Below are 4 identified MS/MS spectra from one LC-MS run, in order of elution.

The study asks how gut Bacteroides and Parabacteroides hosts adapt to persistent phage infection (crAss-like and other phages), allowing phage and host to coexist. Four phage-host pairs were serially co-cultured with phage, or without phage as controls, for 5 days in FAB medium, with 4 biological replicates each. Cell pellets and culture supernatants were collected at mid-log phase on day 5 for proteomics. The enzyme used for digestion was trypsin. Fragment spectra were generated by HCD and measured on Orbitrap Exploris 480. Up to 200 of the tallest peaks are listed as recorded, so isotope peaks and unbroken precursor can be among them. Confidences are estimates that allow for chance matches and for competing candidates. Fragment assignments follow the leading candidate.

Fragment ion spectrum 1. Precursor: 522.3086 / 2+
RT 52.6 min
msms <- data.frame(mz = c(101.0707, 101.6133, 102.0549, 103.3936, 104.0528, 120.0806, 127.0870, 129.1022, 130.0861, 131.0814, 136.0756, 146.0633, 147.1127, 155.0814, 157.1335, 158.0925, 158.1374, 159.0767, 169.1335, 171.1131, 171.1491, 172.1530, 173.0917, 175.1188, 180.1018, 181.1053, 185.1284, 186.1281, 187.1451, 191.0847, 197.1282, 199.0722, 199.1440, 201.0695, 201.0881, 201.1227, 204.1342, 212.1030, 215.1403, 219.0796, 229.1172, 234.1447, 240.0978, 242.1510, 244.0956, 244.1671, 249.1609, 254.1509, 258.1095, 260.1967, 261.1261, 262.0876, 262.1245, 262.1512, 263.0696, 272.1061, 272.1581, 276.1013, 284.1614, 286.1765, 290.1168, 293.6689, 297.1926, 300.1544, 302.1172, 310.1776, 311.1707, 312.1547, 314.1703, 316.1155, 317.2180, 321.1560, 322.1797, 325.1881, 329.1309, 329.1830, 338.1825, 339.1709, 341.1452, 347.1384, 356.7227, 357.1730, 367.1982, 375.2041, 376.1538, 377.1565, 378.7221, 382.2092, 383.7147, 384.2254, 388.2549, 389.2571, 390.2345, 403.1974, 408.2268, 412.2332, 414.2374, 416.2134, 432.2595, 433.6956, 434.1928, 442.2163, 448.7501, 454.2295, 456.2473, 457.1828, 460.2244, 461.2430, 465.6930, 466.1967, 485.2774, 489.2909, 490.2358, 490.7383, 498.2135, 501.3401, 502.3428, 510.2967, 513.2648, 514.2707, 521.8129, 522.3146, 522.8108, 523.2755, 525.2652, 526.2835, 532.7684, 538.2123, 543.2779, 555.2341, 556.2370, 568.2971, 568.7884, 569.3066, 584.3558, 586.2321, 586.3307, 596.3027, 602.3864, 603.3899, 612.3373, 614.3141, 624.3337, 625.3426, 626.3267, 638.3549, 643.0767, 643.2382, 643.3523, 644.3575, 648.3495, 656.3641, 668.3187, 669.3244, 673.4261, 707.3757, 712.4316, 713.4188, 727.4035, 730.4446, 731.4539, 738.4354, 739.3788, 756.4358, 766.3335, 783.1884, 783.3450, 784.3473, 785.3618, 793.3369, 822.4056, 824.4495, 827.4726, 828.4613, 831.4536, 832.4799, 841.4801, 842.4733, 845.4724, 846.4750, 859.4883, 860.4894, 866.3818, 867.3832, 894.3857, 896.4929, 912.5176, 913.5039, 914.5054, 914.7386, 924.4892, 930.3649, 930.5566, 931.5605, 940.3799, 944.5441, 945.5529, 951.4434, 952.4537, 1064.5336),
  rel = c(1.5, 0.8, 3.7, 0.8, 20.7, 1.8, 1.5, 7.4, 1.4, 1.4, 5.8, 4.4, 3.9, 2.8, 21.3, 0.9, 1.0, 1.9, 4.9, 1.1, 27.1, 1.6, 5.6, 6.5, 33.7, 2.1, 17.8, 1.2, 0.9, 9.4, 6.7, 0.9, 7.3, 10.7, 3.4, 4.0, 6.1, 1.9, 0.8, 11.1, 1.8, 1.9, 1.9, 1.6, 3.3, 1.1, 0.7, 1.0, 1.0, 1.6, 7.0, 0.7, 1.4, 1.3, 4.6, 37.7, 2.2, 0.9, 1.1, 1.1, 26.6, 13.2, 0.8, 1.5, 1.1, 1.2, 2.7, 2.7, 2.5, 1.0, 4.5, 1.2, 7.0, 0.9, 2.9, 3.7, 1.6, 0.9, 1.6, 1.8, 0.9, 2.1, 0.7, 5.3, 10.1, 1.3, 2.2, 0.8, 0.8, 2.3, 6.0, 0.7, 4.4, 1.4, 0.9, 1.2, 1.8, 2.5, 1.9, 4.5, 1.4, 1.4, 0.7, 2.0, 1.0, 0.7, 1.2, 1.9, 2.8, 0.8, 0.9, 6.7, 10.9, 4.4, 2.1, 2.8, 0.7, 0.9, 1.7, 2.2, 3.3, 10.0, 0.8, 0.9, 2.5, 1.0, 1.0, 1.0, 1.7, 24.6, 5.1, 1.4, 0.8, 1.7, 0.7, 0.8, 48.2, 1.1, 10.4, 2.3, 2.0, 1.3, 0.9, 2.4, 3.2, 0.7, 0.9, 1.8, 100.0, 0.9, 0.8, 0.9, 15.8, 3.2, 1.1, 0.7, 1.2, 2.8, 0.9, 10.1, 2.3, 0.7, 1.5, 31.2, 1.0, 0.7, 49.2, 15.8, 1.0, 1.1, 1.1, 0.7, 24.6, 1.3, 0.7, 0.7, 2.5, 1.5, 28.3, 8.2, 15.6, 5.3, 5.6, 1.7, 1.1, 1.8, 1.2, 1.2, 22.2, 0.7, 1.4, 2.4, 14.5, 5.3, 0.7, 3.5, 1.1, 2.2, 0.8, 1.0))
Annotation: 147.1127 y1 +K, 204.1342 y2 +G, 317.2180 y3 +L, 388.2549 y4 +A, 501.3401 y5 +L, 602.3864 y6 +T, 730.4446 y7 +Q, 859.4883 y8 +E, 185.1284 b2 +IA, 314.1703 b3 +E, 543.2779 b5 +QT, 656.3641 b6 +L, 727.4035 b7 +A, 129.1022 y1-H2O, 130.0861 y1-NH3, 712.4316 y7-H2O, 713.4188 y7-NH3, 356.7227 y7-H2O^2+, 841.4801 y8-H2O, 912.5176 y9-H2O, 913.5039 y9-NH3, 525.2652 b5-H2O, 638.3549 b6-H2O, 157.1335 a2, 286.1765 a3, 101.0707 imm Q, 102.0549 imm E, 158.1374 a2 M+1, 389.2571 y4 M+1, 502.3428 y5 M+1, 603.3899 y6 M+1, 731.4539 y7 M+1, 860.4894 y8 M+1
Peptide matches:
- IAEQTLALGK 0.90
Modifications: none
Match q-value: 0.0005
Another precursor seems to contribute: MSALGPGGLSR (2+, m/z 523.27): 175.1188 y1, 219.0796 b2, 262.1512 y2, 290.1168 b3, 403.1974 b4, 432.2595 y4, 460.2244 b5, 586.3307 y6, 643.3523 y7, 756.4358 y8, 827.4726 y9, 914.5054 y10

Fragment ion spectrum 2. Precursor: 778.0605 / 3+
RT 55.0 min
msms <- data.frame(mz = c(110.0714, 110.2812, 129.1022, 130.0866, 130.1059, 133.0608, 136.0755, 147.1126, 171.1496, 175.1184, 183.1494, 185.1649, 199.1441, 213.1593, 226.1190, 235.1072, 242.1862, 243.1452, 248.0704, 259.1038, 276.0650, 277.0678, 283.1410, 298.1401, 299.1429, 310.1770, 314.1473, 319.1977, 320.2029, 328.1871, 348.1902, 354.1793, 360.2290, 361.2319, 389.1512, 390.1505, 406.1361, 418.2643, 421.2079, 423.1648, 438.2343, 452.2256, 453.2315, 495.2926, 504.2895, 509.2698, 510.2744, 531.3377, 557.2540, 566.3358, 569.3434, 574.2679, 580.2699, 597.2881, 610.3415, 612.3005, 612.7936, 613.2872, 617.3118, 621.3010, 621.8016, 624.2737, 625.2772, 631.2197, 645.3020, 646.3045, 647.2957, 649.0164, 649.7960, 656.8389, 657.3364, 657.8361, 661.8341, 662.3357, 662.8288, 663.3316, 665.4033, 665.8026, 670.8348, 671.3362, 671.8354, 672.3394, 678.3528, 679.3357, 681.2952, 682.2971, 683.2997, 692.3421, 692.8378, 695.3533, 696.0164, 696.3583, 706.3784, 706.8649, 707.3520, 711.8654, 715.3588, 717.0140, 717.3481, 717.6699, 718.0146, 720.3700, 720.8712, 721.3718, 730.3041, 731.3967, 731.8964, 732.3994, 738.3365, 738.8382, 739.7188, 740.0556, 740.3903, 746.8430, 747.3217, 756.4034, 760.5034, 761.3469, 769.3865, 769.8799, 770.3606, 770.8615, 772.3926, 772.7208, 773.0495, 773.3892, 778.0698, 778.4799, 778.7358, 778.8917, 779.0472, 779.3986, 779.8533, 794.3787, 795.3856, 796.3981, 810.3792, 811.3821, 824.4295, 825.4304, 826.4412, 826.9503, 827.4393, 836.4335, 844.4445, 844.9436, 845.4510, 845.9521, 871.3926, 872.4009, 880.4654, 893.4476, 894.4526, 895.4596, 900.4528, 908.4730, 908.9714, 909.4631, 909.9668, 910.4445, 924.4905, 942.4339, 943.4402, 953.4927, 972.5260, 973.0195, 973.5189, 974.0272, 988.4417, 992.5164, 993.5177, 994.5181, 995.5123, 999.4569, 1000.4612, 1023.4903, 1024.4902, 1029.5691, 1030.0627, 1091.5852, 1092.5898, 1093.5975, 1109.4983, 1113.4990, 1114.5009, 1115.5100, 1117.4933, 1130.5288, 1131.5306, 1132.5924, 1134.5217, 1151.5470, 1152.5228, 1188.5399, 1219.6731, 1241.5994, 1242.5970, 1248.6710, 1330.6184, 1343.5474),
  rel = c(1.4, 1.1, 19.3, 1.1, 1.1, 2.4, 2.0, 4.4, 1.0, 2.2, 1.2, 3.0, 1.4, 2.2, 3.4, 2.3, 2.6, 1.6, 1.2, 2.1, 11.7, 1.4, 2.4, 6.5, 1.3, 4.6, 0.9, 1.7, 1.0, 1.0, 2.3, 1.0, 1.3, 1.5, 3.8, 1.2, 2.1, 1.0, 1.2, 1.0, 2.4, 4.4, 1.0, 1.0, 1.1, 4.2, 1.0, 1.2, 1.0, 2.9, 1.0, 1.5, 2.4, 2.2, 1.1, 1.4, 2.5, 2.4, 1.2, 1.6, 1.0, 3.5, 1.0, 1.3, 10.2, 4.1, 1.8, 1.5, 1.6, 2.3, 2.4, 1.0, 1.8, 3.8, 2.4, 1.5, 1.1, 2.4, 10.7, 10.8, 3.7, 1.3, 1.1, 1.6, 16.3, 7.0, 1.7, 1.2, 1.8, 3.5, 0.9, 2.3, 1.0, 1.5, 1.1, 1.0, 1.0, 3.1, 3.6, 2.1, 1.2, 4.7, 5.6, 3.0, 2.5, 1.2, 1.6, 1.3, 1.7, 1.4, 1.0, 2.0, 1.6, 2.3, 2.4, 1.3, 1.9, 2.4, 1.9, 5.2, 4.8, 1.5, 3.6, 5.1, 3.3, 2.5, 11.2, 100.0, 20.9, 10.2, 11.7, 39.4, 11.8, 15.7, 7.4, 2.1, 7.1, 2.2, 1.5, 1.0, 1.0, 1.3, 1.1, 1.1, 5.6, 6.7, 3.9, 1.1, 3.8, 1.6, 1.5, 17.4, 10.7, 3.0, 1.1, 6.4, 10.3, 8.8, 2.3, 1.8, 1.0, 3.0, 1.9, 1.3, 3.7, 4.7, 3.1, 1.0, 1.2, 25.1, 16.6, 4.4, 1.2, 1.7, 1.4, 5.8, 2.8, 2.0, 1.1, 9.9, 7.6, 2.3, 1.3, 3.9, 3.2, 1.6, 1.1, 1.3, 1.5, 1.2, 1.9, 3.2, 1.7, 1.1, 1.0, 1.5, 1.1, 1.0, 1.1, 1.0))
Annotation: 175.1184 y1 +R, 452.2256 y3 +NY, 624.2737 y5 +GD, 681.2952 y6 +G, 794.3787 y7 +I, 893.4476 y8 +V, 992.5164 y9 +V, 1091.5852 y10 +V, 1219.6731 y11 +K, 610.3415 y11^2+, 731.3967 y14^2+ +AGN, 844.4445 y16^2+ +PE, 908.4730 y18^2+ +GA, 972.5260 y19^2+ +K, 739.7188 y21^3+ +C(cam)L, 276.0650 b2 +DC(cam), 389.1512 b3 +L, 574.2679 b5 +KG, 645.3020 b6 +A, 871.3926 b8 +PE, 942.4339 b9 +A, 999.4569 b10 +G, 1113.4990 b11 +N, 557.2540 b11^2+, 1241.5994 b12 +K, 621.3010 b12^2+, 670.8348 b13^2+ +V, 720.3700 b14^2+ +V, 314.1473 b6-H2O^2+, 612.3005 b12-H2O^2+, 612.7936 b12-NH3^2+, 661.8341 b13-H2O^2+, 248.0704 a2, 617.3118 a6, 772.3926 parent-NH3^3+, 171.1496 internal-VV-CO, 185.1649 internal-VI-CO, 199.1441 internal-VV, 213.1593 internal-VI, 226.1190 internal-GAP, 242.1862 internal-LK, 243.1452 internal-NK, 298.1401 internal-APE, 136.0755 imm Y, 277.0678 b2 M+1, 299.1429 internal-APE M+1, 390.1505 b3 M+1, 453.2315 y3 M+1, 621.8016 b12^2+ M+1, 625.2772 y5 M+1, 646.3045 b6 M+1, 671.3362 b13^2+ M+1, 671.8354 b13^2+ M+2, 672.3394 b13^2+ M+3, 682.2971 y6 M+1, 683.2997 y6 M+2, 720.8712 b14^2+ M+1, 721.3718 b14^2+ M+2, 731.8964 y14^2+ M+1, 732.3994 y14^2+ M+2, 740.0556 y21^3+ M+1, 740.3903 y21^3+ M+2, 772.7208 parent-NH3^3+ M+1, 773.0495 parent-NH3^3+ M+2, 773.3892 parent-NH3^3+ M+3, 795.3856 y7 M+1, 844.9436 y16^2+ M+1, 845.4510 y16^2+ M+2, 845.9521 y16^2+ M+3, 872.4009 b8 M+1, 894.4526 y8 M+1, 895.4596 y8 M+2, 908.9714 y18^2+ M+1, 943.4402 b9 M+1, 973.0195 y19^2+ M+1, 973.5189 y19^2+ M+2, 974.0272 y19^2+ M+3, 993.5177 y9 M+1, 994.5181 y9 M+2, 1000.4612 b10 M+1, 1092.5898 y10 M+1, 1093.5975 y10 M+2, 1114.5009 b11 M+1, 1115.5100 b11 M+2, 1242.5970 b12 M+1
Peptide matches:
- DC(cam)LKGAPEAGNKVVVIGGDNYR 0.99
Modifications: carbamidomethylation on C2
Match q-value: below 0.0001
From protein: Phosphoribosylformylglycinamidine synthase (purL, A0A139LU84)
Another precursor seems to contribute: SGNM(ox)QNVDWAQYK (2+, m/z 778.84): 147.1126 y1, 259.1038 b3, 310.1770 y2, 406.1361 b4, 438.2343 y3, 509.2698 y4, 695.3533 y5, 810.3792 y6, 1023.4903 y8, 1151.5470 y9

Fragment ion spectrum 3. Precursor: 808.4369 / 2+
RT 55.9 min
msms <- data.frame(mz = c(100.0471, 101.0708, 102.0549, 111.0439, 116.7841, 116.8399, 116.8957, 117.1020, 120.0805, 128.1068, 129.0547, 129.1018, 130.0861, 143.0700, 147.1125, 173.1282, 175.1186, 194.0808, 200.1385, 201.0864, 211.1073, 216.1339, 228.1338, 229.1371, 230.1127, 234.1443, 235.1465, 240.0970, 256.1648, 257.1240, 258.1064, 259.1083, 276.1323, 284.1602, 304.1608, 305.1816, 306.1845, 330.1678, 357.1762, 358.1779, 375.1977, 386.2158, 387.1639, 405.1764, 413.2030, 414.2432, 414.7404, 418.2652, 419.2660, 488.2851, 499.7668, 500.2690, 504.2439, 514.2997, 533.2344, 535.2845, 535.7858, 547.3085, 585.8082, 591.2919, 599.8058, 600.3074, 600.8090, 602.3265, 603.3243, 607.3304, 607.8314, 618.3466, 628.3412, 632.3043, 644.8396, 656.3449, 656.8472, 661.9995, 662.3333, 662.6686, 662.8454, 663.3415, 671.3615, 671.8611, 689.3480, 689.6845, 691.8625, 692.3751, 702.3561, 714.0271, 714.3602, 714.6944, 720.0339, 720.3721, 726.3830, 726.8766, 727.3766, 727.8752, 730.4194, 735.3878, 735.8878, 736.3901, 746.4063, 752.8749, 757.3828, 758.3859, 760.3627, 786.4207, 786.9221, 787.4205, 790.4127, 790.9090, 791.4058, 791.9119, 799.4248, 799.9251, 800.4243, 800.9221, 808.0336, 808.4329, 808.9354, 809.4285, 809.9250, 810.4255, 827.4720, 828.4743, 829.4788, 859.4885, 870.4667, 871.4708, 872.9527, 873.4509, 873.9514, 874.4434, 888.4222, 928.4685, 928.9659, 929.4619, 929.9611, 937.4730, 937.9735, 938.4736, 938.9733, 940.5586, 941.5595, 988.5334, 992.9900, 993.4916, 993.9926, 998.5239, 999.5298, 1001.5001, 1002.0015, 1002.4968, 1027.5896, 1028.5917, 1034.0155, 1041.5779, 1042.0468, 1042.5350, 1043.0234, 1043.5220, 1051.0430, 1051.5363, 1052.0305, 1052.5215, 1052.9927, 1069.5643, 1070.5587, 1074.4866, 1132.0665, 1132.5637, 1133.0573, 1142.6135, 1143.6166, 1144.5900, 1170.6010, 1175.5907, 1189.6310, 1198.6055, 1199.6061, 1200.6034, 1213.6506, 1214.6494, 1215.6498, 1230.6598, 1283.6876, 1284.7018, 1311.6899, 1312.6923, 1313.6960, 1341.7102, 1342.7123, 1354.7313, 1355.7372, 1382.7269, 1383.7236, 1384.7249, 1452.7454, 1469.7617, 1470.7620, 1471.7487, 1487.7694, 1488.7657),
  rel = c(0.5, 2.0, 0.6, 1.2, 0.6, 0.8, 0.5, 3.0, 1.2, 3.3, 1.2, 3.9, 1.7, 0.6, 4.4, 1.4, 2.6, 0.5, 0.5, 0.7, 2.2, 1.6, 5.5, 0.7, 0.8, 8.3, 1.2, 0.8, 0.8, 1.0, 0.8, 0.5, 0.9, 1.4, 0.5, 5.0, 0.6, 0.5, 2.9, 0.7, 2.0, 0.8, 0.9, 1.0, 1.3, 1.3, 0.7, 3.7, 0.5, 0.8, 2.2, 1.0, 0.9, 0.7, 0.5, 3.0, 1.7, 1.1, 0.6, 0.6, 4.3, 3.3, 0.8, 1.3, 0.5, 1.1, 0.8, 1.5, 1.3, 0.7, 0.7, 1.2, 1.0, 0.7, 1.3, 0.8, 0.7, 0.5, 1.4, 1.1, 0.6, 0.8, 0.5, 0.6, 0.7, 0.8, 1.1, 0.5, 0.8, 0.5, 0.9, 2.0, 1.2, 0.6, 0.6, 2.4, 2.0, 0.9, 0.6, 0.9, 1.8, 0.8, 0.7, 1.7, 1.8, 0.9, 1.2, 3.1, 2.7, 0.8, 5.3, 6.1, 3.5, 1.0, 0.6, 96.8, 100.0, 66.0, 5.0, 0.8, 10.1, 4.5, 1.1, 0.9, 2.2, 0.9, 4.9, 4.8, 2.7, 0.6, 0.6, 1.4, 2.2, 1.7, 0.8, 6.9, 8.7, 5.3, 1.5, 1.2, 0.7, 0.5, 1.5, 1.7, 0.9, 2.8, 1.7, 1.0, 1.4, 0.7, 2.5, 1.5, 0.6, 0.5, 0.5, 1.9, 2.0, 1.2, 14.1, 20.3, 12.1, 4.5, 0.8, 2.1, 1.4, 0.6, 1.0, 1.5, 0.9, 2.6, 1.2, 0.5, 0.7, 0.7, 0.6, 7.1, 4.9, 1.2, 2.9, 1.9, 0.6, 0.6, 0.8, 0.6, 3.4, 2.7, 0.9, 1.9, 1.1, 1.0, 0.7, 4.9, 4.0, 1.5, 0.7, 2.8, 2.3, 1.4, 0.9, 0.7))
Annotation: 147.1125 y1 +K, 234.1443 y2 +S, 305.1816 y3 +A, 418.2652 y4 +L, 547.3085 y5 +E, 618.3466 y6 +A, 746.4063 y7 +Q, 859.4885 y8 +L, 988.5334 y9 +E, 1230.6598 y11 +IE, 230.1127 b2 +TQ, 386.2158 b3 +R, 628.3412 b5 +IE, 757.3828 b6 +E, 870.4667 b7 +L, 998.5239 b8 +Q, 499.7668 b8^2+, 1069.5643 b9 +A, 535.2845 b9^2+, 1198.6055 b10 +E, 599.8058 b10^2+, 1311.6899 b11 +L, 656.3449 b11^2+, 1382.7269 b12 +A, 691.8625 b12^2+, 1469.7617 b13 +S, 735.3878 b13^2+, 129.1018 y1-H2O, 130.0861 y1-NH3, 216.1339 y2-H2O, 591.2919 b10-NH3^2+, 726.3830 b13-H2O^2+, 726.8766 b13-NH3^2+, 1283.6876 a11, 1354.7313 a12, 799.4248 parent-H2O^2+, 799.9251 parent-NH3^2+, 808.4329 parent^2+, 201.0864 internal-AE, 101.0708 imm Q, 102.0549 imm E, 235.1465 y2 M+1, 306.1845 y3 M+1, 419.2660 y4 M+1, 500.2690 b8^2+ M+1, 535.7858 b9^2+ M+1, 600.3074 b10^2+ M+1, 600.8090 b10^2+ M+2, 656.8472 b11^2+ M+1, 727.3766 b13-NH3^2+ M+1, 727.8752 b13-NH3^2+ M+2, 735.8878 b13^2+ M+1, 736.3901 b13^2+ M+2, 758.3859 b6 M+1, 800.4243 parent-NH3^2+ M+1, 800.9221 parent-NH3^2+ M+2, 808.9354 parent^2+ M+1, 871.4708 b7 M+1, 999.5298 b8 M+1, 1070.5587 b9 M+1, 1199.6061 b10 M+1, 1200.6034 b10 M+2, 1284.7018 a11 M+1, 1312.6923 b11 M+1, 1313.6960 b11 M+2, 1355.7372 a12 M+1, 1383.7236 b12 M+1, 1384.7249 b12 M+2, 1470.7620 b13 M+1
Peptide matches:
- TQRIEELQAELASK 0.99
Modifications: none
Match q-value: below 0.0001

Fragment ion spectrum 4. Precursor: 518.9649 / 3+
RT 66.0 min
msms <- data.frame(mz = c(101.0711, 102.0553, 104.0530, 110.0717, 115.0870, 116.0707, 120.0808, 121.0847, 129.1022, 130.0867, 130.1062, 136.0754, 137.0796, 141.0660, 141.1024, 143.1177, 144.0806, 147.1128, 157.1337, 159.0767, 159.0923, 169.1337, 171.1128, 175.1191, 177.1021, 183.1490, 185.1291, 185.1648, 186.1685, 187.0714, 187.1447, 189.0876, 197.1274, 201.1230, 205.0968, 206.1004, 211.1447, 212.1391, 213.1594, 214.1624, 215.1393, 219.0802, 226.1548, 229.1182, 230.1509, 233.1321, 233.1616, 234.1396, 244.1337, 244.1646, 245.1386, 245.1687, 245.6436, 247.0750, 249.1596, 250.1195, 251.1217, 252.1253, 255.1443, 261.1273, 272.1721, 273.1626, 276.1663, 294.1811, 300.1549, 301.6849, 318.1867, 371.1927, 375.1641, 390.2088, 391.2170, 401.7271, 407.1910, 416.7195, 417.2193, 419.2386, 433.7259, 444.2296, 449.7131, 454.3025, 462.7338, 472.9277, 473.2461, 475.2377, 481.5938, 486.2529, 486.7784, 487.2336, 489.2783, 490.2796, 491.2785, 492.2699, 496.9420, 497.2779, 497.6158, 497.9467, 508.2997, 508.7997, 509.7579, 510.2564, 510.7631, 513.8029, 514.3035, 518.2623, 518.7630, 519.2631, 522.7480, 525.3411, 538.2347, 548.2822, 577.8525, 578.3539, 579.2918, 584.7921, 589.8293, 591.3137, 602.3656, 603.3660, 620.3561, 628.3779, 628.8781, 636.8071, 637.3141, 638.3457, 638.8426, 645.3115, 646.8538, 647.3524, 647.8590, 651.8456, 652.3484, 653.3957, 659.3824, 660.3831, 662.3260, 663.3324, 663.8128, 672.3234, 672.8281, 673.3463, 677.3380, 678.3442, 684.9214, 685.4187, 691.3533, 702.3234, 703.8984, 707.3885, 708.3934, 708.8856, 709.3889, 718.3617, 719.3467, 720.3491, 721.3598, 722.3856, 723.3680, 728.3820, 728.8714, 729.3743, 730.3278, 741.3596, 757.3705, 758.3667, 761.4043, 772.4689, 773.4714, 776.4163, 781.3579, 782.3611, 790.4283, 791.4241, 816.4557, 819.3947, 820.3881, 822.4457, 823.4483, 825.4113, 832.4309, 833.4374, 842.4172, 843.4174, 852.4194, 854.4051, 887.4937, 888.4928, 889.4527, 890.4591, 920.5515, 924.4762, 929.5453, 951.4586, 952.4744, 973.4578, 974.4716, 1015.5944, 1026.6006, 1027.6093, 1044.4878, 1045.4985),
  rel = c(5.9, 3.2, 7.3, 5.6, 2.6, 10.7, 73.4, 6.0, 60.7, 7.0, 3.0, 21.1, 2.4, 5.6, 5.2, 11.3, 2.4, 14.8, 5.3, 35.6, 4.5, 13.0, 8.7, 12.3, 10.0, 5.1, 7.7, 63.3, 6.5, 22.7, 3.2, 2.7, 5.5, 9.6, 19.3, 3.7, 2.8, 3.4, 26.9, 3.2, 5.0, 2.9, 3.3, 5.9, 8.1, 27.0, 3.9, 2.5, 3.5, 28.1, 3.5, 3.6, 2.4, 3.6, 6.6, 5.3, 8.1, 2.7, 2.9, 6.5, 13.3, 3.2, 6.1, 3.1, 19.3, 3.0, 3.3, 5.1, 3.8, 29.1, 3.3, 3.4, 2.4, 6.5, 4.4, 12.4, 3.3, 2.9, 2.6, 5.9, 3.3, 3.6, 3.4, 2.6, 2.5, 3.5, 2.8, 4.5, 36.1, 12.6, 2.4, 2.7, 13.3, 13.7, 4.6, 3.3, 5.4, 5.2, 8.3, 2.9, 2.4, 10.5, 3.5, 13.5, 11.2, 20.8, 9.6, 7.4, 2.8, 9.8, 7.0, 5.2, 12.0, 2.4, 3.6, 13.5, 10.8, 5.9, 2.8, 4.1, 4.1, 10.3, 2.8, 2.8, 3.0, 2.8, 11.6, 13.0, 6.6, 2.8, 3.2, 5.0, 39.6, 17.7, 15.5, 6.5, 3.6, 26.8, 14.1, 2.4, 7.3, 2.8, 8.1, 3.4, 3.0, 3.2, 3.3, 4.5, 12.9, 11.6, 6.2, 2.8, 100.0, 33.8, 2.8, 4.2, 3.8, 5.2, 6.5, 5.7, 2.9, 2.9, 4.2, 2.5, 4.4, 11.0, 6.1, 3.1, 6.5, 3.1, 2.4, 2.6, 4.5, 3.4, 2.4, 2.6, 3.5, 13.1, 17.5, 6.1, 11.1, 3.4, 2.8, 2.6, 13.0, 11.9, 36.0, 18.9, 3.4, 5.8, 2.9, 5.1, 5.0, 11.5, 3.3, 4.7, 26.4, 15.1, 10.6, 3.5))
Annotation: 147.1128 y1 +K, 244.1646 y2 +P, 454.3025 y4 +PI, 525.3411 y5 +A, 653.3957 y6 +Q, 816.4557 y7 +Y, 929.5453 y8 +L, 1026.6006 y9 +P, 513.8029 y9^2+, 577.8525 y10^2+ +K, 628.3779 y11^2+ +T, 684.9214 y12^2+ +L, 187.0714 b2 +DA, 300.1549 b3 +L, 129.1022 y1-H2O, 130.0867 y1-NH3, 226.1548 y2-H2O, 591.3137 b11-NH3^2+, 647.3524 b12-H2O^2+, 159.0767 a2, 101.0711 imm Q, 136.0754 imm Y, 130.1062 y1-H2O M+1, 137.0796 imm Y M+1, 245.1687 y2 M+1, 514.3035 y9^2+ M+1, 578.3539 y10^2+ M+1, 628.8781 y11^2+ M+1, 647.8590 b12-H2O^2+ M+1, 685.4187 y12^2+ M+1, 1027.6093 y9 M+1
Peptide matches:
- DALTKPLYQAPIPK 0.90
Modifications: none
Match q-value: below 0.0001
Another precursor seems to contribute: M(ox)INYKDLGLVNTR (3+, m/z 518.28): 175.1191 y1, 261.1273 b2, 276.1663 y2, 390.2088 y3, 489.2783 y4, 538.2347 b4, 602.3656 y5, 659.3824 y6, 772.4689 y7, 781.3579 b6, 887.4937 y8, 951.4586 b8, 1015.5944 y9